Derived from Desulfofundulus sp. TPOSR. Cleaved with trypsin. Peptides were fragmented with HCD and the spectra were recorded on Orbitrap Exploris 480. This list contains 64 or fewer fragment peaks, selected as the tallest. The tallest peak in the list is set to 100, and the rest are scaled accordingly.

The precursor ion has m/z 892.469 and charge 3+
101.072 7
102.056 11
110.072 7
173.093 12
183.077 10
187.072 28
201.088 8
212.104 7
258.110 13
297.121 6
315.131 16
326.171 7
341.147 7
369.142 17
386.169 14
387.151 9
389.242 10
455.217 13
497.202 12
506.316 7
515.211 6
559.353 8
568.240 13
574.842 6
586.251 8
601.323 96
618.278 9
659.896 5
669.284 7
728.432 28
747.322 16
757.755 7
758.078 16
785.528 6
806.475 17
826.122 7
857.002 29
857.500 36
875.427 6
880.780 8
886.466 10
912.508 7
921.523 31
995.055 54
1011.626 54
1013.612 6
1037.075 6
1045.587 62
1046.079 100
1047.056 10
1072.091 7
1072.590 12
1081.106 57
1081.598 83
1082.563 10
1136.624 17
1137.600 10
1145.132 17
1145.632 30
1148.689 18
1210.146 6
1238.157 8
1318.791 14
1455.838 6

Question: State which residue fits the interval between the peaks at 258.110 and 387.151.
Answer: Subtraction gives 129.041, which matches the residue mass of glutamate (E) (129.043).

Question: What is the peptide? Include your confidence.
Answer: EAGEQATFETGVHGLHPELITLLGR, high

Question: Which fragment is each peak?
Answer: imm. Q (101.07) | a1 (102.06) | imm. H (110.07) | a2 (173.09) | b2-H2O (183.08) | int(GE) (187.07) | b2 (201.09) | b3 (258.11) | int(GEQ-H2O) (297.12) | int(GEQ) (315.13) | b4-H2O (369.14) | int(AGEQ) (386.17) | b4 (387.15) | b5-H2O (497.20) | y9++ (506.32) | b5 (515.21) | y5 (559.35) | b6-H2O (568.24) | y10++ (574.84) | b6 (586.25) | y12++ (659.90) | b7-H2O (669.28) | y13++ (728.43) | y7 (785.53) | y15++ (806.48) | y16++ (857.00) | y16++ isotope (857.50) | prec-H2O+++ (886.47) | y17-H2O++ (912.51) | y17++ (921.52) | y18++ (995.06) | y9 (1011.63) | y19-NH3++ (1037.08) | y19++ (1045.59) | y20-H2O++ (1072.09) | y20-NH3++ (1072.59) | y20++ (1081.11) | y21-NH3++ (1136.62) | y21++ (1145.13) | y21++ isotope (1145.63) | y10 (1148.69) | y23++ (1238.16) | y12 (1318.79) | y13 (1455.84)

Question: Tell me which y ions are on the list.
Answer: y5, y7, y9, y10, y12, y13, y15, y16, y17, y18, y19, y20, y21 and y23.

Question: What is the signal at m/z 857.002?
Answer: mz=857.002; ion=y16++; description=the last 16 residues (TGVHGLHPELITLLGR), charge 2+